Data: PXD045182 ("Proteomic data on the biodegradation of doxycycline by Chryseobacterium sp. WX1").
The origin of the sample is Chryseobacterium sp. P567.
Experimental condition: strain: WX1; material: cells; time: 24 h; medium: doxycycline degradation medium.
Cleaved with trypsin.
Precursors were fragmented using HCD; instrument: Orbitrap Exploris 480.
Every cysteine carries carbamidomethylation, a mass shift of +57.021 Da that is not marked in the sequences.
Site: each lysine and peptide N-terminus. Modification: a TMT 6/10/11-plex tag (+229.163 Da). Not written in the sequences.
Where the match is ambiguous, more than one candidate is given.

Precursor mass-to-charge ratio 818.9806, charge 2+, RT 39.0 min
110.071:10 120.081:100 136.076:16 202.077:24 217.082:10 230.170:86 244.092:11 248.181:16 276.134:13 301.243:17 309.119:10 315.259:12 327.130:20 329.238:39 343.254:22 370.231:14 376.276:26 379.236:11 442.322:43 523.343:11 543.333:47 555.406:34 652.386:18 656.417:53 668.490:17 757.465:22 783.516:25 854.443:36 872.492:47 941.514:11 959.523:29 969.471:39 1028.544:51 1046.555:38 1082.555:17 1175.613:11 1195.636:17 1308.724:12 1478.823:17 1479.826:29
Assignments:
mz,ion
376.28,y1
523.34,y2
652.39,y3
854.44,y5
969.47,y6
1082.56,y7
1195.64,y8
1308.72,y9
329.24,b1
442.32,b2
555.41,b3
668.49,b4
783.52,b5
301.24,a1
120.08,Imm-F
230.17,intact tag
Ranking:
1) VILLN(deam)SDEFK (prob. 0.99)
Molecular formula: C70[13C]8H127N13[15N]2O22
Mass error: -1.4 ppm
Backbone bonds with an ion: 8 of 9
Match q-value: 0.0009
Neutral mass: 1635.947 Da
Stretches of unproven order: S6-D7